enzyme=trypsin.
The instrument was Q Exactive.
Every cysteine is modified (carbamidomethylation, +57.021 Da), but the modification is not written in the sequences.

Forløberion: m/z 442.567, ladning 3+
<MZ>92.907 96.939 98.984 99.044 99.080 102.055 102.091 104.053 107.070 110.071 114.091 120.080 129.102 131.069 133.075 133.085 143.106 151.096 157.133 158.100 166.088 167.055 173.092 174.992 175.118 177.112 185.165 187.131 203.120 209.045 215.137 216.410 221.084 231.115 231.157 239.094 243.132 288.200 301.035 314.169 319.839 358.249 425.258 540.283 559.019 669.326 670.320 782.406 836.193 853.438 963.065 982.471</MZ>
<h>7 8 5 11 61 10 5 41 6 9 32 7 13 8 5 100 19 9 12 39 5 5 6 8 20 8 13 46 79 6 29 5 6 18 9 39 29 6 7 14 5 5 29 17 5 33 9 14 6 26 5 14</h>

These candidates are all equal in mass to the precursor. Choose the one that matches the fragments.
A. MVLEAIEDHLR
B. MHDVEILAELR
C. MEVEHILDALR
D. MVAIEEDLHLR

Option A, MVLEAIEDHLR. Looking at matched b and y ions, we get 8 for A, 2 for B, 2 for C and 5 for D.

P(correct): 99%
Fragment ions: a(2) at 203.120, M immonium at 104.053, y(5) at 669.326, y(3) at 425.258, y(7) at 853.438, y(1) at 175.118, b(2) at 231.115, y(4) at 540.283, internal LEA at 314.169, y(8) at 982.471, y(6) at 782.406, E immonium at 102.055, H immonium at 110.071, y(2) at 288.200